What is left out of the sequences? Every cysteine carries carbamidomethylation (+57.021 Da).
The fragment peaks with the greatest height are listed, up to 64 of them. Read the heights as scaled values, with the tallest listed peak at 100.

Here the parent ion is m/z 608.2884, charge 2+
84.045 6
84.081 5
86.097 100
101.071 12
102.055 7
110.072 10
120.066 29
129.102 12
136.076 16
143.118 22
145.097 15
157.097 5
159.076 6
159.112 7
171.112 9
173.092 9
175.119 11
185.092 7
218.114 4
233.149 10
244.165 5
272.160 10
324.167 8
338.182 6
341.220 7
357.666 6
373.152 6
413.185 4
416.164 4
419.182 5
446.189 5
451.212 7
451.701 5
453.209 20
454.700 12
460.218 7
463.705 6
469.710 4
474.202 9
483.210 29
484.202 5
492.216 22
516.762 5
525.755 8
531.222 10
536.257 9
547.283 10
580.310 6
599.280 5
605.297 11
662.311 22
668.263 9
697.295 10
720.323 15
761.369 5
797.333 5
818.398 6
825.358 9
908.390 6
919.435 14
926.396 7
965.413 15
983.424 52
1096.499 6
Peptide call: SVHEPM(+15.99)QTGIT 0.90; else SVHEP(+15.99)MQTGIT 0.05
Monoisotopic mass: 1214.5601 Da
Matched intensity: 63%
Cleavages seen: 7 of 10
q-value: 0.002
Peptide ends: one end was not made by the enzyme
What each peak is for the leading candidate:
imm(E-H2O): 84.045
imm(L/I): 86.097
imm(Q): 101.071
y1-H2O: 102.055
imm(H): 110.072
y1: 120.066
GI-CO internal: 143.118
TG internal: 159.076
a2: 159.112
GI internal: 171.112
y2: 233.149
y3-H2O: 272.160
b3: 324.167
PM(+15.99)Q internal: 373.152
b7²⁺: 413.185
b4: 453.209
b8-H2O²⁺: 454.700
b8²⁺: 463.705
PM(+15.99)QT internal: 474.202
b9-H2O²⁺: 483.210
b9²⁺: 492.216
PM(+15.99)QTG internal: 531.222
prec-H2O²⁺: 599.280
b6: 697.295
b7: 825.358
b8-H2O: 908.390
b8: 926.396
b9-H2O: 965.413
b9: 983.424
b10: 1096.499

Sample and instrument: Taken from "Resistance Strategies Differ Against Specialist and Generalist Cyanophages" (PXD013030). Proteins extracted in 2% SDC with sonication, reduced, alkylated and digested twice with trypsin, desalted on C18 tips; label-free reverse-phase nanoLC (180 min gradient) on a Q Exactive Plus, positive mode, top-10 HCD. The sample: organism: Synechococcus; treatment: cyanophage infection. Digestion protease: trypsin. Frag. method: HCD.